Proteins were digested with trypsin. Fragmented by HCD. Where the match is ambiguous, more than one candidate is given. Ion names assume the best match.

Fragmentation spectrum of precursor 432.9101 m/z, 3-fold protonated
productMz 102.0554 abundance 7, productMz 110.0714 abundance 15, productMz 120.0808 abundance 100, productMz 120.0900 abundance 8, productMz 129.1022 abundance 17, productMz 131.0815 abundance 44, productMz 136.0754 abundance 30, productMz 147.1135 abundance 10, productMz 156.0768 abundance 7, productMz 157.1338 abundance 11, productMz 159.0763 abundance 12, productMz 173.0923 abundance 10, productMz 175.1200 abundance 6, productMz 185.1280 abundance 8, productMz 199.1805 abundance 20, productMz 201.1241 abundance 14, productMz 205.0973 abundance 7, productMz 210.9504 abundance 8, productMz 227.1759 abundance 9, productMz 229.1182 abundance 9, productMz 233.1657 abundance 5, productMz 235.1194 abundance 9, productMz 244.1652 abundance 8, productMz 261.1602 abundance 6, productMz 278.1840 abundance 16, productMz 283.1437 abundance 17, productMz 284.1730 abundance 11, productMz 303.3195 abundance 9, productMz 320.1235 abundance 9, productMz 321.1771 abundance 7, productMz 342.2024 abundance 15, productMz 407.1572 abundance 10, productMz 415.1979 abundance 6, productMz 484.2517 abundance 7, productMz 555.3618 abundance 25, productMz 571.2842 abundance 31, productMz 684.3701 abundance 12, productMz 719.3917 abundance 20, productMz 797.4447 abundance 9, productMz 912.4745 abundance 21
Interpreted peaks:
102.06,immonium E
110.07,immonium H
129.10,y1-H2O
131.08,a2
147.11,y1
159.08,b2
244.17,a3
284.17,y2
342.20,int(LLD)
484.25,y4
571.28,y5
684.37,y6
797.44,y7
912.47,y8
Peptide candidates: {"SALLDLLSAEHK": "very strong, 99%"}
Chemical formula: C57H97N15O19
Bond coverage: 8 of 11
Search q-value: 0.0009
Neutral mass: 1295.708 Da